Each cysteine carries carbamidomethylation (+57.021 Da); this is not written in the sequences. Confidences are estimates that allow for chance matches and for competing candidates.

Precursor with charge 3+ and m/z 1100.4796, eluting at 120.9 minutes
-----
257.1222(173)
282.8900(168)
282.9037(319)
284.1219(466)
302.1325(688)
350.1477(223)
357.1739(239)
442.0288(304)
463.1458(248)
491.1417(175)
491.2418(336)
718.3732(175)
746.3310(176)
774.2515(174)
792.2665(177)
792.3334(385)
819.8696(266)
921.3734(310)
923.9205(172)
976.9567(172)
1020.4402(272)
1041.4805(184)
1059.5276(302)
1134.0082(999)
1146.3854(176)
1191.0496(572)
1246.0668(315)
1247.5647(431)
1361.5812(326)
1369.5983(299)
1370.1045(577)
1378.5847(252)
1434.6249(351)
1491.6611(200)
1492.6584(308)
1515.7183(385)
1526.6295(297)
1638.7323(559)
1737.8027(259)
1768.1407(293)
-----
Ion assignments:
491.2418	y4
792.3334	y7
921.3734	y8
1020.4402	y9
1378.5847	y12
1491.6611	y13
746.3310	y13 2+
1638.7323	y14
819.8696	y14 2+
1737.8027	y15
1134.0082	y20 2+
1369.5983	y24 2+
302.1325	b3
792.2665	b7
1246.0668	y22-NH3 2+
284.1219	b3-H2O
774.2515	b7-H2O
357.1739	int DQL
463.1458	int SDME
491.1417	int DMED
1370.1045	y24 2+ 13C
1492.6584	y13 13C
Leading candidate: VSDMEDDQLGEEDVVFLDDKVEGEDESQK
Conf.: 0.90
Formula: C136H211N33O60S
Precursor mass error: -0.8 ppm
Matched intensity: 60%
Cleavages seen: 12 of 28
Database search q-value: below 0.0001
From protein: Neurobeachin-like protein 2 (NBEAL2, A0A671WLL9)
Position in protein: 1957-1985
Order taken from the database: V1-D3, M4-E5, Q8-L9, G10-V14, D18-K20, G23-D25, E26-K29

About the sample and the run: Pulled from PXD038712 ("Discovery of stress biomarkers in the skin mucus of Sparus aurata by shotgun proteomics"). In terms of species, the sample is from Sparus aurata. Experimental condition: material: skin mucus; treatment: hypoxia. Digestion enzyme: trypsin. Instrument used: Q Exactive.